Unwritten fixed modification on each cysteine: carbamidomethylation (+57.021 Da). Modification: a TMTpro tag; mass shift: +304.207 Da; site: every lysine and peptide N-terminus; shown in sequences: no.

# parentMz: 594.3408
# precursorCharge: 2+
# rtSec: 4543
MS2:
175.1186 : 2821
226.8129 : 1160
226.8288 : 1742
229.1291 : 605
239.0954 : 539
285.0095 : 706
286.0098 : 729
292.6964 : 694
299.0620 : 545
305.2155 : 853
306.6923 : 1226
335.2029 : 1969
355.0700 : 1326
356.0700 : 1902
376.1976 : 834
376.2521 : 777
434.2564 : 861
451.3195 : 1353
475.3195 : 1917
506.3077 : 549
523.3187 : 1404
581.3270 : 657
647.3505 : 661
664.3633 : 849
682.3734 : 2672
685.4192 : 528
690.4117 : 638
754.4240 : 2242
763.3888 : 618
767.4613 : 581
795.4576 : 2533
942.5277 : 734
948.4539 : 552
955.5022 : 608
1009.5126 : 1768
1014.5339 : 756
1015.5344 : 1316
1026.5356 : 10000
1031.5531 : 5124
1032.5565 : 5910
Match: EFTLFAR
Posterior probability: 99%
Modifications: only the fixed ones
Molecular formula: C50[13C]7H87N11[15N]2O14
Cleavages seen: 6 of 6
Protein: Porin domain-containing protein (Bd1015, Q6MP51)
Organism: Bdellovibrio bacteriovorus
Precursor neutral mass: 1186.667 Da
Matched peaks: 175.1186 -> y1, 229.1291 -> y2-NH3, 305.2155 -> tag ion, 376.1976 -> y3-NH3, 434.2564 -> b1, 506.3077 -> y4, 581.3270 -> b2, 664.3633 -> b3-H2O, 682.3734 -> b3, 754.4240 -> y6, 767.4613 -> a4, 795.4576 -> b4, 942.5277 -> b5

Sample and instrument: Source organism: Bdellovibrio bacteriovorus HD100. Sample details: strain: HD100 and K-12 MG1655; material: cell pellet; genotype: wild type; medium: Ca/HEPES buffer. The protease used was trypsin. Measurements were performed with Orbitrap Fusion Lumos as the instrument.